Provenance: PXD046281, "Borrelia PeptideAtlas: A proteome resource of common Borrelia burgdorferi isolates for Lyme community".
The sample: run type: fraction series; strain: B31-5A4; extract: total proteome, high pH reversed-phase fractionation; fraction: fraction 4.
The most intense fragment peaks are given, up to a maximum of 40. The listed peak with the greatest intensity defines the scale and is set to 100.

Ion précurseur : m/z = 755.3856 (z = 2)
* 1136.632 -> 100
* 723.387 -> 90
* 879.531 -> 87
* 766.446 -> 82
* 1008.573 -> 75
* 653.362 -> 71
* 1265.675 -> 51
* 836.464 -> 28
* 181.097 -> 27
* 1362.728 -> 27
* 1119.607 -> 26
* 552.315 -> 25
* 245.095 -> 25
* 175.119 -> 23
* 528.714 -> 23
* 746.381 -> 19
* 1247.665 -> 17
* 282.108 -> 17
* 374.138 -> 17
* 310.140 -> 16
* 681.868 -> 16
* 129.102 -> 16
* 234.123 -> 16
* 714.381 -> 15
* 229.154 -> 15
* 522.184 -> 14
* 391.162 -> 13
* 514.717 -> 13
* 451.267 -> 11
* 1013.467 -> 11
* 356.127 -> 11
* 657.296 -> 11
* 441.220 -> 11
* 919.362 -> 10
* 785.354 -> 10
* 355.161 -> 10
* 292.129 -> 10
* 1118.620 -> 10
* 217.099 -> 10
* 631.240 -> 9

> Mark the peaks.
1136.63 [y9], 723.39 [precursor-CH4SO++], 879.53 [y7], 766.45 [y6], 1008.57 [y8], 653.36 [y5], 1265.68 [y10], 181.10 [b2-CH4SO], 1362.73 [y11], 1119.61 [y9-NH3], 552.32 [y4], 245.10 [b2], 175.12 [y1], 746.38 [precursor-H2O++], 1247.67 [y10-H2O], 374.14 [b3], 310.14 [b3-CH4SO], 681.87 [y11++], 451.27 [y3], 356.13 [b3-H2O], 355.16 [internal-PEQ], 1118.62 [y9-H2O], 217.10 [a2], 631.24 [b5]

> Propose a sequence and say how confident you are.
M[Oxidation]PEQELLTTYLR
Confidence: 99%

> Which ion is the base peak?
The signal at m/z 1136.632 is annotated y9: the last 9 residues (QELLTTYLR), charge 1+.

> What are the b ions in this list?
b2, b3 and b5.

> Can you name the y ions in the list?
y1, y3, y4, y5, y6, y7, y8, y9, y10 and y11.